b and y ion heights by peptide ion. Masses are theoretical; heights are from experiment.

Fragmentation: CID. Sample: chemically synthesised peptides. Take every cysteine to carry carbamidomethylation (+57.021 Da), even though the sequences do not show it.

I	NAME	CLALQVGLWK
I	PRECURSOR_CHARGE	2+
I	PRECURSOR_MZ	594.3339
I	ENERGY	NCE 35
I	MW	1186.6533
|| m/z (Th) || Height || ion ||
|| 274.122 || 23 || b2 ||
|| 333.192 || 16 || y2 ||
|| 345.159 || 46 || b3 ||
|| 446.276 || 8 || y3 ||
|| 458.243 || 12 || b4 ||
|| 503.298 || 26 || y4 ||
|| 586.302 || 11 || b5 ||
|| 602.366 || 21 || y5 ||
|| 685.370 || 11 || b6 ||
|| 730.425 || 41 || y6 ||
|| 742.392 || 6 || b7 ||
|| 843.509 || 52 || y7 ||
|| 855.476 || 11 || b8 ||
|| 914.546 || 100 || y8 ||
|| 1027.630 || 2 || y9 ||
|| 1041.555 || 10 || b9 ||

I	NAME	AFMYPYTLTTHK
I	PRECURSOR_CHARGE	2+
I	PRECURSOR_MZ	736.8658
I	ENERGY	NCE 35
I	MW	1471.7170
|| m/z (Th) || Height || ion ||
|| 219.113 || 3 || b2 ||
|| 350.153 || 16 || b3 ||
|| 385.219 || 1 || y3 ||
|| 480.761 || 9 || y8++ ||
|| 486.267 || 4 || y4 ||
|| 513.217 || 7 || b4 ||
|| 562.293 || 17 || y9++ ||
|| 599.351 || 2 || y5 ||
|| 627.813 || 20 || y10++ ||
|| 700.399 || 4 || y6 ||
|| 701.347 || 4 || y11++ ||
|| 773.333 || 1 || b6 ||
|| 863.462 || 4 || y7 ||
|| 960.515 || 100 || y8 ||
|| 987.464 || 2 || b8 ||
|| 1123.578 || 19 || y9 ||
|| 1254.619 || 7 || y10 ||
|| 1326.619 || 2 || b11 ||

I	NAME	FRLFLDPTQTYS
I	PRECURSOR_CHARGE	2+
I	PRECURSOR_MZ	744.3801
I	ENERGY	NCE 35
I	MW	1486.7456
|| m/z (Th) || Height || ion ||
|| 269.113 || 3 || y2 ||
|| 304.177 || 2 || b2 ||
|| 370.161 || 3 || y3 ||
|| 417.261 || 2 || b3 ||
|| 445.250 || 1 || b7++ ||
|| 498.219 || 2 || y4 ||
|| 559.803 || 2 || b9++ ||
|| 564.329 || 5 || b4 ||
|| 599.267 || 1 || y5 ||
|| 610.327 || 18 || b10++ ||
|| 670.846 || 3 || y11++ ||
|| 677.413 || 32 || b5 ||
|| 691.859 || 100 || b11++ ||
|| 696.320 || 28 || y6 ||
|| 792.440 || 36 || b6 ||
|| 811.347 || 13 || y7 ||
|| 924.431 || 5 || y8 ||
|| 990.541 || 5 || b8 ||
|| 1071.499 || 2 || y9 ||
|| 1118.599 || 18 || b9 ||
|| 1184.583 || 4 || y10 ||
|| 1219.647 || 14 || b10 ||

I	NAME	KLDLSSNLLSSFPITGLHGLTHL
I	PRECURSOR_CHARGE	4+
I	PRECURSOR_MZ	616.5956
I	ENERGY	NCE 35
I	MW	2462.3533
|| m/z (Th) || Height || ion ||
|| 436.248 || 16 || b8++ ||
|| 470.297 || 4 || b4 ||
|| 474.767 || 1 || y9++ ||
|| 492.790 || 19 || b9++ ||
|| 493.937 || 8 || y14+++ ||
|| 531.309 || 4 || y10++ ||
|| 536.306 || 8 || b10++ ||
|| 540.314 || 1 || y5 ||
|| 557.329 || 2 || b5 ||
|| 569.326 || 6 || y16+++ ||
|| 579.835 || 55 || y11++ ||
|| 636.351 || 6 || y18+++ ||
|| 644.361 || 23 || b6 ||
|| 653.356 || 16 || b12++ ||
|| 696.885 || 23 || y13++ ||
|| 732.407 || 1 || b21+++ ||
|| 740.401 || 100 || y14++ ||
|| 741.399 || 25 || y21+++ ||
|| 758.404 || 10 || b7 ||
|| 778.094 || 2 || b22+++ ||
|| 779.093 || 4 || y22+++ ||
|| 796.943 || 20 || y15++ ||
|| 808.948 || 1 || b15++ ||
|| 853.485 || 10 || y16++ ||
|| 871.488 || 21 || b8 ||
|| 984.572 || 3 || b9 ||

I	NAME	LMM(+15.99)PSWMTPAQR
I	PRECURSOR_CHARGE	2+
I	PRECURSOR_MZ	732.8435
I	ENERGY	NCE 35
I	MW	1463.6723
|| m/z (Th) || Height || ion ||
|| 245.132 || 2 || b2 ||
|| 374.215 || 1 || y3 ||
|| 392.167 || 16 || b3 ||
|| 471.267 || 33 || y4 ||
|| 537.263 || 3 || y9++ ||
|| 572.315 || 20 || y5 ||
|| 576.252 || 3 || b5 ||
|| 610.781 || 62 || y10++ ||
|| 676.301 || 6 || y11++ ||
|| 703.356 || 24 || y6 ||
|| 762.331 || 10 || b6 ||
|| 889.435 || 11 || y7 ||
|| 893.372 || 11 || b7 ||
|| 976.467 || 11 || y8 ||
|| 994.419 || 14 || b8 ||
|| 1073.520 || 100 || y9 ||
|| 1162.509 || 1 || b10 ||
|| 1220.555 || 5 || y10 ||
|| 1290.568 || 3 || b11 ||

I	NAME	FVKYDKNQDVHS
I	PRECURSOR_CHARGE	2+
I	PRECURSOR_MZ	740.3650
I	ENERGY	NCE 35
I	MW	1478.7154
|| m/z (Th) || Height || ion ||
|| 243.109 || 4 || y2 ||
|| 247.144 || 2 || b2 ||
|| 342.177 || 12 || y3 ||
|| 375.239 || 1 || b3 ||
|| 457.204 || 3 || y4 ||
|| 538.302 || 15 || b4 ||
|| 553.249 || 3 || y9++ ||
|| 585.263 || 4 || y5 ||
|| 617.297 || 45 || y10++ ||
|| 619.314 || 1 || b10++ ||
|| 653.329 || 16 || b5 ||
|| 666.831 || 6 || y11++ ||
|| 687.844 || 100 || b11++ ||
|| 699.306 || 7 || y6 ||
|| 781.424 || 6 || b6 ||
|| 827.401 || 17 || y7 ||
|| 895.467 || 3 || b7 ||
|| 942.428 || 14 || y8 ||
|| 1023.526 || 6 || b8 ||
|| 1105.491 || 28 || y9 ||
|| 1138.553 || 36 || b9 ||
|| 1233.586 || 4 || y10 ||
|| 1237.621 || 28 || b10 ||

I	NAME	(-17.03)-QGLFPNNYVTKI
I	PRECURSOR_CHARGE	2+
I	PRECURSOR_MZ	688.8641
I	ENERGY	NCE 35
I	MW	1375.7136
|| m/z (Th) || Height || ion ||
|| 260.197 || 8 || y2 ||
|| 282.145 || 1 || b3 ||
|| 361.245 || 12 || y3 ||
|| 426.235 || 8 || y7++ ||
|| 429.213 || 35 || b4 ||
|| 460.313 || 10 || y4 ||
|| 474.761 || 33 || y8++ ||
|| 526.266 || 2 || b5 ||
|| 548.295 || 28 || y9++ ||
|| 604.837 || 3 || y10++ ||
|| 623.376 || 75 || y5 ||
|| 633.348 || 2 || y11++ ||
|| 640.309 || 8 || b6 ||
|| 737.419 || 8 || y6 ||
|| 754.352 || 3 || b7 ||
|| 851.462 || 5 || y7 ||
|| 917.415 || 13 || b8 ||
|| 948.515 || 100 || y8 ||
|| 1016.484 || 25 || b9 ||
|| 1117.531 || 23 || b10 ||
|| 1245.626 || 8 || b11 ||

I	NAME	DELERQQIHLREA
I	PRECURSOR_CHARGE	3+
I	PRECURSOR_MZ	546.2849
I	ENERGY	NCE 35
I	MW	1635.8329
|| m/z (Th) || Height || ion ||
|| 245.077 || 17 || b2 ||
|| 313.174 || 18 || y5++ ||
|| 358.161 || 4 || b3 ||
|| 369.716 || 4 || y6++ ||
|| 375.199 || 8 || y3 ||
|| 386.185 || 3 || b6++ ||
|| 433.746 || 2 || y7++ ||
|| 450.215 || 12 || b7++ ||
|| 487.203 || 3 || b4 ||
|| 488.283 || 32 || y4 ||
|| 497.775 || 9 || y8++ ||
|| 506.757 || 6 || b8++ ||
|| 575.826 || 23 || y9++ ||
|| 625.342 || 49 || y5 ||
|| 631.828 || 10 || b10++ ||
|| 640.347 || 42 || y10++ ||
|| 643.305 || 3 || b5 ||
|| 696.889 || 100 || y11++ ||
|| 709.879 || 2 || b11++ ||
|| 738.426 || 8 || y6 ||
|| 761.410 || 1 || y12++ ||
|| 771.363 || 5 || b6 ||
|| 774.400 || 3 || b12++ ||
|| 866.484 || 2 || y7 ||
|| 899.422 || 12 || b7 ||
|| 994.543 || 1 || y8 ||
|| 1012.506 || 9 || b8 ||

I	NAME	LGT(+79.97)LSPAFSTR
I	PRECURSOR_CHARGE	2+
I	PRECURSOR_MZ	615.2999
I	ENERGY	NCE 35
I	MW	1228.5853
|| m/z (Th) || Height || ion ||
|| 276.167 || 2 || y2 ||
|| 339.682 || 11 || y6++ ||
|| 352.127 || 6 || b3 ||
|| 363.199 || 12 || y3 ||
|| 383.198 || 1 || y7++ ||
|| 439.740 || 2 || y8++ ||
|| 465.211 || 4 || b4 ||
|| 510.267 || 13 || y4 ||
|| 530.247 || 5 || y9++ ||
|| 552.243 || 16 || b5 ||
|| 558.758 || 8 || y10++ ||
|| 581.304 || 5 || y5 ||
|| 649.296 || 5 || b6 ||
|| 678.357 || 100 || y6 ||
|| 720.333 || 2 || b7 ||
|| 765.389 || 56 || y7 ||
|| 867.401 || 2 || b8 ||
|| 878.473 || 12 || y8 ||
|| 954.433 || 2 || b9 ||
|| 1116.509 || 1 || y10 ||

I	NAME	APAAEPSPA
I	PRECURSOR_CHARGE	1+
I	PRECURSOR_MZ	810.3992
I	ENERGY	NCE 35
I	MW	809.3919
|| m/z (Th) || Height || ion ||
|| 240.134 || 6 || b3 ||
|| 274.140 || 4 || y3 ||
|| 311.171 || 7 || b4 ||
|| 371.193 || 54 || y4 ||
|| 440.214 || 100 || b5 ||
|| 500.235 || 6 || y5 ||
|| 537.267 || 11 || b6 ||
|| 571.272 || 9 || y6 ||
|| 624.299 || 77 || b7 ||
|| 642.309 || 7 || y7 ||
|| 721.352 || 11 || b8 ||
|| 739.362 || 14 || y8 ||

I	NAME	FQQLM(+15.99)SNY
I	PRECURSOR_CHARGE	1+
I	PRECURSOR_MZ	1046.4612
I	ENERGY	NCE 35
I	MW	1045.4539
|| m/z (Th) || Height || ion ||
|| 517.277 || 29 || b4 ||
|| 530.192 || 10 || y4 ||
|| 643.276 || 26 || y5 ||
|| 664.312 || 78 || b5 ||
|| 751.344 || 19 || b6 ||
|| 771.334 || 47 || y6 ||
|| 865.387 || 100 || b7 ||

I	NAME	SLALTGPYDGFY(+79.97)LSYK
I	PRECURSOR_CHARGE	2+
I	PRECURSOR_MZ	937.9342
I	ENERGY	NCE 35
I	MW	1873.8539
|| m/z (Th) || Height || ion ||
|| 272.160 || 2 || b3 ||
|| 310.176 || 3 || y2 ||
|| 385.245 || 6 || b4 ||
|| 397.208 || 17 || y3 ||
|| 486.292 || 14 || b5 ||
|| 510.292 || 9 || y4 ||
|| 536.723 || 2 || y8++ ||
|| 543.314 || 8 || b6 ||
|| 618.255 || 2 || y9++ ||
|| 640.366 || 2 || b7 ||
|| 666.781 || 7 || y10++ ||
|| 695.292 || 13 || y11++ ||
|| 745.816 || 22 || y12++ ||
|| 753.322 || 9 || y5 ||
|| 802.358 || 59 || y13++ ||
|| 803.430 || 19 || b8 ||
|| 837.876 || 25 || y14++ ||
|| 894.418 || 21 || y15++ ||
|| 900.390 || 17 || y6 ||
|| 918.457 || 16 || b9 ||
|| 957.412 || 4 || y7 ||
|| 975.478 || 4 || b10 ||
|| 1072.439 || 10 || y8 ||
|| 1122.547 || 4 || b11 ||
|| 1235.502 || 3 || y9 ||
|| 1332.555 || 47 || y10 ||
|| 1365.576 || 7 || b12 ||
|| 1389.576 || 100 || y11 ||
|| 1478.660 || 10 || b13 ||
|| 1490.624 || 38 || y12 ||
|| 1565.692 || 4 || b14 ||
|| 1603.708 || 4 || y13 ||
|| 1728.756 || 9 || b15 ||

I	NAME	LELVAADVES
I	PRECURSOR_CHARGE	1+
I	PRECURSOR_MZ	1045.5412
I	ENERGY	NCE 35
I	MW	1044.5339
|| m/z (Th) || Height || ion ||
|| 356.218 || 2 || b3 ||
|| 455.286 || 4 || b4 ||
|| 520.225 || 1 || y5 ||
|| 526.324 || 6 || b5 ||
|| 591.262 || 7 || y6 ||
|| 597.361 || 11 || b6 ||
|| 690.330 || 5 || y7 ||
|| 712.388 || 52 || b7 ||
|| 803.415 || 5 || y8 ||
|| 811.456 || 87 || b8 ||
|| 940.499 || 100 || b9 ||